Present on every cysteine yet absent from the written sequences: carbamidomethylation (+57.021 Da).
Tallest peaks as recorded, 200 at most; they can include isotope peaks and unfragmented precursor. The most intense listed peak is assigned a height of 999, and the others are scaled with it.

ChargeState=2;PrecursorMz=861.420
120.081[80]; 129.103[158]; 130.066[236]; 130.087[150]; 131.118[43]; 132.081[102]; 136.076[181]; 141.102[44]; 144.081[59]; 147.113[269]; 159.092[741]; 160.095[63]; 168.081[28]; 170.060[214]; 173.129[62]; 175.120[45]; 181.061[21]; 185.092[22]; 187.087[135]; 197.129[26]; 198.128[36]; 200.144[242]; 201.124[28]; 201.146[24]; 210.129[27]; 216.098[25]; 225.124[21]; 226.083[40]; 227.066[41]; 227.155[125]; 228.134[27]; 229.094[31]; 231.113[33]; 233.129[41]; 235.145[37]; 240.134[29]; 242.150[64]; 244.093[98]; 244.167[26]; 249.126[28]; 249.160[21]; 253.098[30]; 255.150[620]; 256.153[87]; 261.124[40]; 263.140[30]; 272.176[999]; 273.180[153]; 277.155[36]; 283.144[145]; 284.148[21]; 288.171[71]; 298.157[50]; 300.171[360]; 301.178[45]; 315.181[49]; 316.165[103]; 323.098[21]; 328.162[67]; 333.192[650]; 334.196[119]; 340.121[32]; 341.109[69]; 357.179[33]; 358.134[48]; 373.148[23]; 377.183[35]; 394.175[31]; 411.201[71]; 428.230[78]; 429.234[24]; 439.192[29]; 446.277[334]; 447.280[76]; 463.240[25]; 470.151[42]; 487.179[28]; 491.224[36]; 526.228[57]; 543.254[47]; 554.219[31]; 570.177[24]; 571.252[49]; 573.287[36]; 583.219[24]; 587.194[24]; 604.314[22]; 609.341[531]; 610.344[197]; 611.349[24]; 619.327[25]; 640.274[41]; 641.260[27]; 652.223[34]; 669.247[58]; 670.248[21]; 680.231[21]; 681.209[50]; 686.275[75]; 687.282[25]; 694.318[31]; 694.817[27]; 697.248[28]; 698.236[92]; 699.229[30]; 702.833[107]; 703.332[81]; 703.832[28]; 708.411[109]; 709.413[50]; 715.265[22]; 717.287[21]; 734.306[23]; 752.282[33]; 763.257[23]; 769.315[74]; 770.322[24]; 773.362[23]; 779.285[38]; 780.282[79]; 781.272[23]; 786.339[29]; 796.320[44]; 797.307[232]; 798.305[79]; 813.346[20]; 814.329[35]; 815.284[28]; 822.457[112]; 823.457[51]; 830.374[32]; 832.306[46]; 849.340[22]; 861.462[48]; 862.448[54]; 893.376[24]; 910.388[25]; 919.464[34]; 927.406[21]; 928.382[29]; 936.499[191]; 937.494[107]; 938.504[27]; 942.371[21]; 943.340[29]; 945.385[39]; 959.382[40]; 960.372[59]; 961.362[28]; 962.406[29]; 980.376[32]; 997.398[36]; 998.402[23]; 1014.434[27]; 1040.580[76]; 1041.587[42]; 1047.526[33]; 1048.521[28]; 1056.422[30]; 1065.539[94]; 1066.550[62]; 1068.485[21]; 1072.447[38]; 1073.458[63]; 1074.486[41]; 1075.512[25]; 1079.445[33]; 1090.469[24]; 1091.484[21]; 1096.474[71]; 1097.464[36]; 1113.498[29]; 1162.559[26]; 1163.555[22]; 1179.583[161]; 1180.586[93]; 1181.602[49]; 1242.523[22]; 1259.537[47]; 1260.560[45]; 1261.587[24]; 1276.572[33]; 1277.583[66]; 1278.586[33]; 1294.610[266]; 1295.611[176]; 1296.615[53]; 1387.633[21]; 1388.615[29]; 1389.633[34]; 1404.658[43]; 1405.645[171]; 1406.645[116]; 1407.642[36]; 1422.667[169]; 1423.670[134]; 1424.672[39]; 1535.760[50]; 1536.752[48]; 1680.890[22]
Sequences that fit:
#1 WLQDNENNVYLWK 99%
Modified residues: none; Monoisotopic mass: 1720.8209 Da
Peak annotations:
  147.113 y1 +K
  333.192 y2 +W
  446.277 y3 +L
  609.341 y4 +Y
  708.411 y5 +V
  822.457 y6 +N
  936.499 y7 +N
  1065.539 y8 +E
  1179.583 y9 +N
  1294.610 y10 +D
  1422.667 y11 +Q
  1535.760 y12 +L
  300.171 b2 +WL
  428.230 b3 +Q
  543.254 b4 +D
  786.339 b6 +NE
  1014.434 b8 +NN
  1113.498 b9 +V
  1276.572 b10 +Y
  129.103 y1-H2O
  130.087 y1-NH3
  315.181 y2-H2O
  316.165 y2-NH3
  919.464 y7-NH3
  1047.526 y8-H2O
  1162.559 y9-NH3
  1277.583 y10-NH3
  1404.658 y11-H2O
  1405.645 y11-NH3
  702.833 y11-H2O++
  411.201 b3-NH3
  526.228 b4-NH3
  640.274 b5-NH3
  769.315 b6-NH3
  997.398 b8-NH3
  1096.474 b9-NH3
  1259.537 b10-NH3
  272.176 a2
  216.098 int. QD-CO
  229.094 int. NN
  235.145 int. VY-CO
  242.150 int. LQ
  244.093 int. QD
  249.160 int. YL-CO
  263.140 int. VY
  277.155 int. YL
  328.162 int. NNV
  357.179 int. LQD
  358.134 int. QDN
  377.183 int. NVY
  487.179 int. QDNE
  491.224 int. NNVY
  136.076 immonium Y
  159.092 immonium W
  160.095 immonium W iso1
  273.180 a2 iso1
  334.196 y2 iso1
  429.234 b3 iso1
  447.280 y3 iso1
  610.344 y4 iso1
  611.349 y4 iso2
  703.332 y11-H2O++ iso1
  703.832 y11-H2O++ iso2
  709.413 y5 iso1
  770.322 b6-NH3 iso1
  823.457 y6 iso1
  937.494 y7 iso1
  938.504 y7 iso2
  998.402 b8-NH3 iso1
  1048.521 y8-H2O iso1
  1066.550 y8 iso1
  1163.555 y9-NH3 iso1
  1180.586 y9 iso1
  1278.586 y10-NH3 iso1
  1295.611 y10 iso1
  1296.615 y10 iso2
  1406.645 y11-NH3 iso1
  1407.642 y11-NH3 iso2
  1423.670 y11 iso1
  1424.672 y11 iso2
  1536.752 y12 iso1

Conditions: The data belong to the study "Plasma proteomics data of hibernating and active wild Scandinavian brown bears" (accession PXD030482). The sample is from Ursus arctos arctos. Plasma proteomics of wild subadult Scandinavian brown bears sampled during hibernation (winter) and in the active state (summer). Paired winter and summer samples from the same bears allow identification of proteins linked to hibernation physiology. Recorded for this sample: material: blood plasma (EDTA); extract: 50K MWCO filter permeate. Protease: trypsin. Acquisition details: instrument Q Exactive HF, fragmentation HCD.